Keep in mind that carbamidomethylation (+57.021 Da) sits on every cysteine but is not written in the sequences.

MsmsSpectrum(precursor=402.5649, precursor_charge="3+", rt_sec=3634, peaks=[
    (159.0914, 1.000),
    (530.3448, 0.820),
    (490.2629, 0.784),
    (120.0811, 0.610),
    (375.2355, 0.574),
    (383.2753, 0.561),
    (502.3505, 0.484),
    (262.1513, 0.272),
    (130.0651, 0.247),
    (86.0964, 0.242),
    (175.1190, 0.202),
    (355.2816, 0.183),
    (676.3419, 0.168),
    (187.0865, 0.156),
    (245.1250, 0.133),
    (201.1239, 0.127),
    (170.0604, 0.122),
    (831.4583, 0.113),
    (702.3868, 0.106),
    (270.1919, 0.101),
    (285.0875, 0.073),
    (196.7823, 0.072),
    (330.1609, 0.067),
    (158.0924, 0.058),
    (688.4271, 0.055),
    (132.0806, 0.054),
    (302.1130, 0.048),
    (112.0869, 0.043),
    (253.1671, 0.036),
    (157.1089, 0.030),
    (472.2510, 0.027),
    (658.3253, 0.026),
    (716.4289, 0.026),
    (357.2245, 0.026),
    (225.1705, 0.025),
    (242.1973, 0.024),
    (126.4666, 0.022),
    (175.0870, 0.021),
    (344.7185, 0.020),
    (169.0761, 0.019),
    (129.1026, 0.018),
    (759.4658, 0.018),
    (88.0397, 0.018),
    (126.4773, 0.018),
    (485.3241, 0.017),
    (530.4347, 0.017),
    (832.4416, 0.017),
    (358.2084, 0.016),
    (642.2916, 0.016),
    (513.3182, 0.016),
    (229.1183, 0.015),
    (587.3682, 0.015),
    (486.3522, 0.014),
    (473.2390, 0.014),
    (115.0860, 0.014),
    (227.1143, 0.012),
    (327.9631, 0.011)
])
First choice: RLLFWDISR
Estimated confidence: 0.99
Modified residues: none | Chemical formula: C57H88N16O13 | Calculated monoisotopic mass: 1204.6717 Da | Mass error: +1.0 ppm | Taxon: Sordaria macrospora | Neutral mass: 1204.673 Da | Residues whose order the peaks leave open: R1-L2
Annotation:
m/z 86.0964: imm. L/I
m/z 88.0397: imm. D
m/z 112.0869: imm. R-NH3
m/z 120.0811: imm. F
m/z 157.1089: y1-H2O
m/z 158.0924: y1-NH3
m/z 159.0914: imm. W
m/z 175.1190: y1
m/z 201.1239: int(IS)
m/z 229.1183: int(DI)
m/z 242.1973: a2
m/z 245.1250: y2-NH3
m/z 253.1671: b2-NH3
m/z 262.1513: y2
m/z 270.1919: b2
m/z 302.1130: int(WD)
m/z 330.1609: y5-NH3^2+
m/z 355.2816: a3
m/z 357.2245: y3-H2O
m/z 358.2084: y3-NH3
m/z 375.2355: y3
m/z 383.2753: b3
m/z 472.2510: y4-H2O
m/z 473.2390: y4-NH3
m/z 490.2629: y4
m/z 502.3505: a4
m/z 513.3182: b4-NH3
m/z 530.3448: b4
m/z 658.3253: y5-H2O
m/z 676.3419: y5
m/z 688.4271: a5
m/z 716.4289: b5
m/z 831.4583: b6

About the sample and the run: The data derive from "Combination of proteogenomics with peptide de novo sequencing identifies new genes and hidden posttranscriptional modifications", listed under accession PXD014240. The origin of the sample is Sordaria macrospora. Sample conditions: strain: R19027 (wild type); genotype: wild type; genome: PRJNA391581; material: mycelium; time: 7 days; medium: BMM liquid medium; method: trypsin digestion, pH 8. The proteins underwent trypsin digestion.